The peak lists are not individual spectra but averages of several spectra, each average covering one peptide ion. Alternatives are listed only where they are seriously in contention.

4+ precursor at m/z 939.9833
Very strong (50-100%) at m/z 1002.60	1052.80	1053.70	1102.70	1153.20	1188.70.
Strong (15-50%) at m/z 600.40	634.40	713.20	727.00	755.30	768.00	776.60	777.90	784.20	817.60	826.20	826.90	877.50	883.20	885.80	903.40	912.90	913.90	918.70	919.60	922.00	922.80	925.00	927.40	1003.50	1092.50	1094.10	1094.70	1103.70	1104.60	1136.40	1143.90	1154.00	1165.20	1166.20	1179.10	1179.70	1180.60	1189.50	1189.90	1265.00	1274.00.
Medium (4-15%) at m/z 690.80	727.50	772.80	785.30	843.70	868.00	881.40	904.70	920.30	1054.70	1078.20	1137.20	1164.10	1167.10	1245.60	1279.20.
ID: DKPEDAVLDVQGIATVTPAIVQACTQDKQANFKDK
How sure: very likely
Modified residues: none
Explained intensity: 9%
Protein match: Acid stress chaperone HdeA (hdeA, P0AES9)
Residues whose order the peaks leave open: D1-V7, L8-G12, I13-V16, T17-K35
Assignments:
1053.70: y(19)++
634.40: b(12)++ or y(5)-NH3+
755.30: b(7)+
1245.60: y(23)++

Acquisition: Species sampled: Escherichia coli. MS/MS fragmentation: CID. Fragment m/z values are accurate only to about 0.5.